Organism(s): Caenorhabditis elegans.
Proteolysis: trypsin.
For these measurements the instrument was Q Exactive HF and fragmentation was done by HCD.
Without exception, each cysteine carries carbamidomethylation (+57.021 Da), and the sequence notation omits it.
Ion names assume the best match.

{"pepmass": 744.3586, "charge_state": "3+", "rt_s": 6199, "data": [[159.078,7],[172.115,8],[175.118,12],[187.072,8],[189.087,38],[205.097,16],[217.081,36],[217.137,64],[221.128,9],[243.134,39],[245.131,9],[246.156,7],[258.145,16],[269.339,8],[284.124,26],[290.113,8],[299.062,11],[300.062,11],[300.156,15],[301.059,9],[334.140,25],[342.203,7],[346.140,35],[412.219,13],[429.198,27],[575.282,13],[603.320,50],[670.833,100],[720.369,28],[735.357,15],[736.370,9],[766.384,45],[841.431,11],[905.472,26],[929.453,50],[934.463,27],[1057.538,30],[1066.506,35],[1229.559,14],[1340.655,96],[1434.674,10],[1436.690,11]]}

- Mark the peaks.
    670.833 y12 2+
  1340.655 y12
  603.320 y6
  929.453 y8
  766.384 y7
  243.134 int EL
  189.087 a2
  217.081 b2
  346.140 b3-H2O
  1057.538 y9
  720.369 y13 2+
  429.198 int GELE
  934.463 y17 2+
  284.124 int PAD
  334.140 int FGE
  205.097 int FG
  300.156 int GEL
  412.219 int PADK
  575.282 int PADKY
  175.118 y1
  841.431 y15 2+
  187.072 int GE
  342.203 int LEV
  246.156 y2
  159.078 int GE-CO

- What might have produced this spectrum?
  DTFGELEVPADKYYGAQTAR
Estimated probability: 99%

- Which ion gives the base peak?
  m/z 670.833 = y12 2+; the last 12 residues (PADKYYGAQTAR), charge 2+.

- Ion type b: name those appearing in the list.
  b2.

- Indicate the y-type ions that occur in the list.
  y1, y2, y6, y7, y8, y9, y12, y13, y15 and y17.

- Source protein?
  Probable fumarate hydratase, mitochondrial (fum-1, O17214), residues 46 to 65.